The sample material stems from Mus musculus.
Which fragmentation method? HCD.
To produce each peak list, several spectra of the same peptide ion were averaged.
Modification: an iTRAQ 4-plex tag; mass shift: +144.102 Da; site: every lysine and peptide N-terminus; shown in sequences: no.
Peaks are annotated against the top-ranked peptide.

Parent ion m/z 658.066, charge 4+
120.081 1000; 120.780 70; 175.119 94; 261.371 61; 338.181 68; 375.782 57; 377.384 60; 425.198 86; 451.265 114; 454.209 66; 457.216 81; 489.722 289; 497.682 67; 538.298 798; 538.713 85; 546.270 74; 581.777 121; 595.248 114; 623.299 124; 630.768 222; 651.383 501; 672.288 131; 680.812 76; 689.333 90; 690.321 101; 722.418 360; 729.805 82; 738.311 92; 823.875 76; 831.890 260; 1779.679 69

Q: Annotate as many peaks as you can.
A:
ion	m/z
y1	175.119
y2	338.181
y3	451.265
y4	538.298
y5	651.383
y6	722.418
b8^2+	538.713
b9^2+	595.248
b10^2+	630.768
b12^2+	738.311
b3-H3PO4	457.216
b7-H3PO4^2+	425.198
b8-H3PO4^2+	489.722
b9-H3PO4^2+	546.270
b10-H3PO4^2+	581.777
b11-H2O^2+	672.288
b12-H3PO4^2+	689.333
b12-NH3^2+	729.805
b15-H3PO4^2+	831.890
immonium F	120.081

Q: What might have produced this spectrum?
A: DQS[Phospho]PASHEIATNLGDFAISLYR - 0.90; DQSPAS[Phospho]HEIATNLGDFAISLYR - 0.05

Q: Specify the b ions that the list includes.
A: b8, b9, b10 and b12.

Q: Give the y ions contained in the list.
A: y1, y2, y3, y4, y5 and y6.

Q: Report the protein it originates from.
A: Alpha-1-antitrypsin 1-1 (Serpina1a, P07758), residues 36 to 57 (other genes whose proteins hold it: 3).

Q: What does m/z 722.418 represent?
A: Assignment for m/z 722.418: y6, i.e. the last 6 residues (AISLYR), charge 1+.